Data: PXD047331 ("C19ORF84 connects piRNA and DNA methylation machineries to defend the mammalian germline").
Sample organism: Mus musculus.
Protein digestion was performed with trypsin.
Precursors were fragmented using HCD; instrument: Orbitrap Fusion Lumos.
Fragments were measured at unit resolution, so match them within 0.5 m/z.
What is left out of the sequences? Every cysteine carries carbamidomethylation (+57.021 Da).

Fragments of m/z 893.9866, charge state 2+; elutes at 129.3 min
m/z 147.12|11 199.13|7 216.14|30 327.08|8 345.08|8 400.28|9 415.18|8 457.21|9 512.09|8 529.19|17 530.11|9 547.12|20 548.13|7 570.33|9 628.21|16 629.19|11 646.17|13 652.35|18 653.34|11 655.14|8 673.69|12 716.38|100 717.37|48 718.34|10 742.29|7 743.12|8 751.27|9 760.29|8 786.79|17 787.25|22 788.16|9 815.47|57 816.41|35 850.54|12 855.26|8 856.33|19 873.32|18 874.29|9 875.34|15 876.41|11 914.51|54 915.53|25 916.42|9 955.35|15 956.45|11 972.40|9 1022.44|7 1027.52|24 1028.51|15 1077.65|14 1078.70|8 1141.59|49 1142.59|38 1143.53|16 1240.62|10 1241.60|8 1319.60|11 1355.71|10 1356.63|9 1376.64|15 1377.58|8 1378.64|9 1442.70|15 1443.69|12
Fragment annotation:
147.12 y1 +K
716.38 y6
815.47 y7 +V
914.51 y8 +V
1027.52 y9 +L
1141.59 y10 +N
1240.62 y11 +V
1355.71 y12 +D
1442.70 y13 +S
216.14 b2 +NT
345.08 b3 +E
547.12 b5 +SD
646.17 b6 +V
760.29 b7 +N
873.32 b8 +L
972.40 b9 +V
199.13 b2-NH3
327.08 b3-H2O
415.18 b4-NH3
529.19 b5-H2O
628.21 b6-H2O
742.29 b7-H2O
743.12 b7-NH3
855.26 b8-H2O
856.33 b8-NH3
955.35 b9-NH3
548.13 b5 isotope
717.37 y6 isotope
816.41 y7 isotope
874.29 b8 isotope
915.53 y8 isotope
1028.51 y9 isotope
1142.59 y10 isotope
1241.60 y11 isotope
1356.63 y12 isotope
1443.69 y13 isotope
Match: NTESDVNLVVPLM(+15.99)VIK
Confidence in the match: 0.99
Also possible: none close
Modifications: oxidation on M13
Formula: C78H135N19O26S
Precursor error: +2.2 ppm
Bond coverage: 10 of 15
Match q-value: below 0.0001
Species: Mus musculus
Observed mass: 1785.959 Da